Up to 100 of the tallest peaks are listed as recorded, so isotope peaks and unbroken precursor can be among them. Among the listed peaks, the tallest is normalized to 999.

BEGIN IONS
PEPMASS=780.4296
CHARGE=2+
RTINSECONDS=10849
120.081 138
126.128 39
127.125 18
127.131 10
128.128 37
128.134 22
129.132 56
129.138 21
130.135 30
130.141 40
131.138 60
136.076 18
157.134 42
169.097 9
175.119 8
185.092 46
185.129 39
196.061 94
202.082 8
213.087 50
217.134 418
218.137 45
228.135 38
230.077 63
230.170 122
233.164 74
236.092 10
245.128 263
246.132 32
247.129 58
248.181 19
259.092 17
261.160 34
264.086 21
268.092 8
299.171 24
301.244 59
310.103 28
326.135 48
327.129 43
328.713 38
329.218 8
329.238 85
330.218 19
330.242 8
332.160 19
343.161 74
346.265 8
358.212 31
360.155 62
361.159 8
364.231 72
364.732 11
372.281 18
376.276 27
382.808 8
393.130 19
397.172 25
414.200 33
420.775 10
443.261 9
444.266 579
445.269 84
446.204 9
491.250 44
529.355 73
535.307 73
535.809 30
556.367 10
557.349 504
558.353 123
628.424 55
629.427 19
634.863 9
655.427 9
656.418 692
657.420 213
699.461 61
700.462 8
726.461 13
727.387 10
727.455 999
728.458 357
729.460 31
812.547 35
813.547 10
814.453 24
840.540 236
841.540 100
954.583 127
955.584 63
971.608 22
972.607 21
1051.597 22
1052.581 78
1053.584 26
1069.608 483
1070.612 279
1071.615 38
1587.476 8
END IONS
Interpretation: [TMT6plex]-VDIVAINDPFID
Chance of being right: 99%
Also possible: none found
Modifications: a TMT 6/10/11-plex tag on the N-terminus; Calculated monoisotopic mass: 1558.8446 Da; Precursor mass error: +0.1 ppm; Matched intensity: 90%; Backbone bonds with an ion: 9 of 11; Protein match: Glyceraldehyde-3-phosphate dehydrogenase (GAPDH, P04406); Position in protein: 28-39; Species: Homo sapiens; Neutral mass: 1558.845 Da; Specificity: one end was not made by the enzyme; Order taken from the database: P9-F10, I11-D12
Annotated peaks:
ion	m/z
y2 +ID	247.129
y4 +PF	491.250
b1 +[TMT6plex]-V	329.238
b2 +D	444.266
b3 +I	557.349
b4 +V	656.418
b5 +A	727.455
b6 +I	840.540
b7 +N	954.583
b8 +D	1069.608
b8-H2O	1051.597
b8-NH3	1052.581
a1	301.244
a3	529.355
a4	628.424
a5	699.461
a6	812.547
AI-CO internal	157.134
DP-CO internal	185.092
AI internal	185.129
ND-CO internal	202.082
DP internal	213.087
PF-CO internal	217.134
IN internal	228.135
ND internal	230.077
FI-CO internal	233.164
PF internal	245.128
FI internal	261.160
AIN internal	299.171
NDP internal	327.129
IND internal	343.161
PFI internal	358.212
DPF internal	360.155
AIND internal	414.200
imm F	120.081
cleaved tag	230.170
tag reporter	126.128
tag reporter	127.125
tag reporter	127.131
tag reporter	128.128
tag reporter	128.134
tag reporter	129.132
tag reporter	129.138
tag reporter	130.135
tag reporter	130.141
tag reporter	131.138
PF-CO internal M+1	218.137
PF internal M+1	246.132
b1 M+1	330.242
DPF internal M+1	361.159
b2 M+1	445.269
b3 M+1	558.353
a4 M+1	629.427
b4 M+1	657.420
a5 M+1	700.462
b5 M+1	728.458
b5 M+2	729.460
a6 M+1	813.547
b6 M+1	841.540
b7 M+1	955.584
b8-NH3 M+1	1053.584
b8 M+1	1070.612
b8 M+2	1071.615

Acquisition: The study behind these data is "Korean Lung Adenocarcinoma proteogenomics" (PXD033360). Sample species: Homo sapiens. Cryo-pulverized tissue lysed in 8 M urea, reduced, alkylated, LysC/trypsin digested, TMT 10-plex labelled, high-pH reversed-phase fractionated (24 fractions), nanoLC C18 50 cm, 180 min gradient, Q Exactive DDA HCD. Experimental condition: material: lung tissue; clinical group: never-smoker lung adenocarcinoma without EGFR or ALK alteration; extract: tryptic peptides, high-pH reversed-phase fraction, global proteome; fraction: 10. Enzyme used for proteolysis: trypsin. The peptide ions were fragmented by HCD; the mass spectrometer was Q Exactive.